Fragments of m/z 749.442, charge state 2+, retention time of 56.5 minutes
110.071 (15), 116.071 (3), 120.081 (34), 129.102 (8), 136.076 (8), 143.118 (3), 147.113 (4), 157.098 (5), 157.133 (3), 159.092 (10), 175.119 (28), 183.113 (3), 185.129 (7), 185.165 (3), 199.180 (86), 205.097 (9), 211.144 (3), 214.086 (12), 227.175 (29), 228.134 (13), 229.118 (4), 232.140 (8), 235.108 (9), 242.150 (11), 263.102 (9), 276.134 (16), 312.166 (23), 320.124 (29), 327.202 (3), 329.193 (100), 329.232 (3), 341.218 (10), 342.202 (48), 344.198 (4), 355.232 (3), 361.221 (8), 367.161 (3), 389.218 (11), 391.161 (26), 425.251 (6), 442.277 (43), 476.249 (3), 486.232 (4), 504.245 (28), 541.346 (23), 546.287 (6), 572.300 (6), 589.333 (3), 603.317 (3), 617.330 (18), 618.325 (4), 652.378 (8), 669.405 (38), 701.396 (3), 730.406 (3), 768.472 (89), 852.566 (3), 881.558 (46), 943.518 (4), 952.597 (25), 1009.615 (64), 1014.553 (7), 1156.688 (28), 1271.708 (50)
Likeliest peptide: LLDFGAIVQVLPGR
Match confidence: high
Other candidates: none in contention
Mods: none | Chemical formula: C70H116N18O18 | Explained intensity: 86% | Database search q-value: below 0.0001 | Observed mass: 1496.869 Da | Residues the ladder does not order: none
What each peak is:
175.119 → y1
232.140 → y2
329.193 → y3
442.277 → y4
541.346 → y5
669.405 → y6
768.472 → y7
881.558 → y8
952.597 → y9
1009.615 → y10
1156.688 → y11
1271.708 → y12
227.175 → b2
342.202 → b3
546.287 → b5
617.330 → b6
312.166 → y3-NH3
425.251 → y4-NH3
652.378 → y6-NH3
199.180 → a2
589.333 → a6
157.133 → AI-CO internal
185.129 → AI internal
205.097 → FG internal
211.144 → LP internal
228.134 → VQ internal
229.118 → LD internal
235.108 → DF-CO internal
242.150 → GAI internal
263.102 → DF internal
276.134 → FGA internal
320.124 → DFG internal
327.202 → VQV internal
341.218 → IVQ internal
389.218 → FGAI internal
391.161 → DFGA internal
120.081 → immonium F

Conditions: The peptides come from proteins digested with trypsin. The data come from Q Exactive.